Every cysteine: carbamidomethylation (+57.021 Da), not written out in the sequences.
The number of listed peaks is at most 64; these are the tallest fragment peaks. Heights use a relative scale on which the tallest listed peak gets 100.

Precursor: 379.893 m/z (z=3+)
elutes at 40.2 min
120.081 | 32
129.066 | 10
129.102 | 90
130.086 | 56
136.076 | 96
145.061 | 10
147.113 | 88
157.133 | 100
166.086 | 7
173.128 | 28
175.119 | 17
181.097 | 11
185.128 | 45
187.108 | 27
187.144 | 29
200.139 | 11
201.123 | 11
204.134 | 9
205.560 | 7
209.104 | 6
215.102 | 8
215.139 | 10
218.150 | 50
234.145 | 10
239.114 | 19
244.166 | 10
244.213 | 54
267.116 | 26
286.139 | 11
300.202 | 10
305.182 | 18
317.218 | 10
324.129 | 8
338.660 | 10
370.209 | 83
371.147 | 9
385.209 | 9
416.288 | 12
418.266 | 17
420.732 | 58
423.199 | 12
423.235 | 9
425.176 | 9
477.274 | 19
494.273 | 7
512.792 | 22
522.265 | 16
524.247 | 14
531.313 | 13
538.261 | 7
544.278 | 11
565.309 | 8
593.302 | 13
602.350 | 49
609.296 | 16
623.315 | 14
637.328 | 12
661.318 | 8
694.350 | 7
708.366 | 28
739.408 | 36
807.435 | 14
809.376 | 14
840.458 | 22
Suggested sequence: LALTHADVVAK
How sure: 0.99
Modified residues: none
Formula: C51H88N14O15
Explained intensity: 62%
Cleavages seen: 10 of 10
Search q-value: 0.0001
Neutral mass: 1136.657 Da
Order not fixed by the main ion series: none
Peak identities:
ion	m/z
y1	147.113
y2	218.150
y3	317.218
y4	416.288
y5	531.313
y6	602.350
y7	739.408
y7 2+	370.209
y8	840.458
y8 2+	420.732
y9 2+	477.274
y10 2+	512.792
b2	185.128
y1-H2O	129.102
y1-NH3	130.086
y2-H2O	200.139
y2-NH3	201.123
a2	157.133
DV-CO internal	187.108
LT-CO internal	187.144
HA internal	209.104
DV internal	215.102
LT internal	215.139
TH internal	239.114
ADV internal	286.139
HAD internal	324.129
ADVV internal	385.209
HADV internal	423.199
ALTH internal	423.235
THAD internal	425.176

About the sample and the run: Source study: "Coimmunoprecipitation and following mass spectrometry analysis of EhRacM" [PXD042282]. Organism(s): Entamoeba histolytica HM-1:IMSS. The sample: strain: HM-1:IMSS; material: trophozoites; genotype: empty vector (pEhEx-HA mock); treatment: DSP crosslinking; medium: BIS medium; extract: anti-HA co-immunoprecipitation eluate. Digestion of the proteins employed trypsin. The experiment used Orbitrap Fusion Lumos as its mass spectrometer.